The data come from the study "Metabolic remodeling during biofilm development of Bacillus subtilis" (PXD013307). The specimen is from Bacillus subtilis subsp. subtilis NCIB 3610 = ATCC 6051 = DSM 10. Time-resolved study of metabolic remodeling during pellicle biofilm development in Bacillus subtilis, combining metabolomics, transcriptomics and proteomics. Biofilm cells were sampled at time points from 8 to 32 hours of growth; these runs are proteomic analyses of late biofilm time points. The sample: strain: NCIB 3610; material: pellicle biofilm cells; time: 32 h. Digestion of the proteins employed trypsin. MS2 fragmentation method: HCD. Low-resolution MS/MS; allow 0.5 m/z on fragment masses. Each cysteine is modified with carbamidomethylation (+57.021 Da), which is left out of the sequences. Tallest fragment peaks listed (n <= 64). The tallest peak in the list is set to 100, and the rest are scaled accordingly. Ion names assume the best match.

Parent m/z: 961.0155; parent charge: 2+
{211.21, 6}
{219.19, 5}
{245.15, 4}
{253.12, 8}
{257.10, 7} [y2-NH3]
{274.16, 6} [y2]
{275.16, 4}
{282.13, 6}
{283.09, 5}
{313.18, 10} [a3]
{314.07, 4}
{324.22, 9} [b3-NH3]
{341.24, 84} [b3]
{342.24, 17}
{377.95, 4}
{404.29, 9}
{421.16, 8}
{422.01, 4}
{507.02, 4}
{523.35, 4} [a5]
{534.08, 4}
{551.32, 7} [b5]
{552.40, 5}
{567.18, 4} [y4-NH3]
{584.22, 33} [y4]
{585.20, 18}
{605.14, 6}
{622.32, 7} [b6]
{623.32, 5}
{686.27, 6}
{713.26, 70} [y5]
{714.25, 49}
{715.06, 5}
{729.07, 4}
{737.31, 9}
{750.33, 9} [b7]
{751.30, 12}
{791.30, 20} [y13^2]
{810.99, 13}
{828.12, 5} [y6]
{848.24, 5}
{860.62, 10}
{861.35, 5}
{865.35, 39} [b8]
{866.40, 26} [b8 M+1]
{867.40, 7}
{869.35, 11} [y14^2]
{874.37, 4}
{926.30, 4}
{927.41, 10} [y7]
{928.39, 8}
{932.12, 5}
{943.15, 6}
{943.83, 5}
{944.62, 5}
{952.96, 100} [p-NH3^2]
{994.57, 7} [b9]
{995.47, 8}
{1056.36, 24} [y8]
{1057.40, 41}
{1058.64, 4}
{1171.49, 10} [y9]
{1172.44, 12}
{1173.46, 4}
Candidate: ALRPIAKDEVDEYFVR
Match confidence: confident, 99%
Chemical formula: C87H137N23O26 | Calculated monoisotopic mass: 1920.0105 Da | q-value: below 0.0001 | Measured neutral mass: 1920.016 Da